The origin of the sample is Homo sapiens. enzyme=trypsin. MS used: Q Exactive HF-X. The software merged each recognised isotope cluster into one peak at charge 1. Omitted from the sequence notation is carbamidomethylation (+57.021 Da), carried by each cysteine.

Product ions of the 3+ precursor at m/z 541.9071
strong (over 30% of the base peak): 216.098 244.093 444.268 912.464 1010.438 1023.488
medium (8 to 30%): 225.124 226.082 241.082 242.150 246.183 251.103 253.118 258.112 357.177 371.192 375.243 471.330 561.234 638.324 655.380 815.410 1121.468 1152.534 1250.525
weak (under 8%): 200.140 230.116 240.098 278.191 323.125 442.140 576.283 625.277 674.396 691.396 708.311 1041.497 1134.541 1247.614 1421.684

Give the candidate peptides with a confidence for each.
- NELQEPCDS[Phospho]PKVK (confident, 99%)

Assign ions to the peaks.
246.183 y2, 471.330 y4, 638.324 y5, 1010.438 y8, 244.093 b2, 357.177 b3, 655.380 y6-98, 815.410 y7-98, 912.464 y8-98, 1041.497 y9-98, 1121.468 y9-18, 561.234 y9-18^2+, 226.082 b2-18, 216.098 a2, 242.150 int. LQ, 371.192 int. ELQ